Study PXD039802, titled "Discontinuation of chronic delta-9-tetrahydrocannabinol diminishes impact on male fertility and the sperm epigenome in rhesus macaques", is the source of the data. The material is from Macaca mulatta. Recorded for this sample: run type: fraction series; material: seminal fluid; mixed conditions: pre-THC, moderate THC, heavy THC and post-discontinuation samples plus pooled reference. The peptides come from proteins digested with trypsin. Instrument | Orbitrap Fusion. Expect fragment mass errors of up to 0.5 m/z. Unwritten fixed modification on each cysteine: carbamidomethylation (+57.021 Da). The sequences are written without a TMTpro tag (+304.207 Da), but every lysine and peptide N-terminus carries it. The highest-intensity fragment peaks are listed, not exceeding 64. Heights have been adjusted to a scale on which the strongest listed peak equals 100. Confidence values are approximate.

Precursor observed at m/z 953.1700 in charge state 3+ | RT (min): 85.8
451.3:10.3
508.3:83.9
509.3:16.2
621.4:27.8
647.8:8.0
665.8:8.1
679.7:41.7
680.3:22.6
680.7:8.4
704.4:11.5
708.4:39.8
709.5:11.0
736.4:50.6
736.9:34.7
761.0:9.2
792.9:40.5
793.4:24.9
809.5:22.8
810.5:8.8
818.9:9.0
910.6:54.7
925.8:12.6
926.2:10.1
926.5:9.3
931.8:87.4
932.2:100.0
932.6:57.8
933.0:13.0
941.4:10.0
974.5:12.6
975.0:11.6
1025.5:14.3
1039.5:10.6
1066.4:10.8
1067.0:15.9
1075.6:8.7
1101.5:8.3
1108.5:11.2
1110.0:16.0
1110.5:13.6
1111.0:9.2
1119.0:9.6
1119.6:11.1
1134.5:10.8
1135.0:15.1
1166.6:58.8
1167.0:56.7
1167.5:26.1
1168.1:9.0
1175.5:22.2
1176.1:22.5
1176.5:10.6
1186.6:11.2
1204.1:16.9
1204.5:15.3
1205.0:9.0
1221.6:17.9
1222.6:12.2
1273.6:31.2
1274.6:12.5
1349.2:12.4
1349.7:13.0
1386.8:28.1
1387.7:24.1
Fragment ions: 451.3 = y1 | 508.3 = y2 | 621.4 = y3 | 708.4 = y4 | 809.5 = y5 | 910.6 = y6 | 1039.5 = y7 | 1186.6 = y8 | 1273.6 = y9 | 1386.8 = y10 | 818.9 = y12++ | 1108.5 = b7 | 1221.6 = b8 | 679.7 = b9++ | 736.4 = b10++ | 792.9 = b11++ | 974.5 = b14++ | 1025.5 = b15++ | 1075.6 = b16++ | 1119.0 = b17++ | 1176.1 = b18++ | 704.4 = b4-H2O | 1166.6 = b18-H2O++ | 1204.1 = b19++ or y19++ | 509.3 = y2 iso1 | 709.5 = y4 iso1 | 810.5 = y5 iso1 | 1222.6 = b8 iso1 | 1274.6 = y9 iso1 | 1387.7 = y10 iso1
Putative peptide: M(+15.99)VNGQEELHIISM(+15.99)ETTSIGK
How sure: 99%
Modifications: oxidation on M1 and oxidation on M13 | Elemental formula: C109[13C]14H207N27[15N]4O41S2 | Intensity explained: 51% | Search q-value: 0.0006 | Precursor neutral mass: 2856.488 Da | Residues whose order the peaks leave open: M1-E7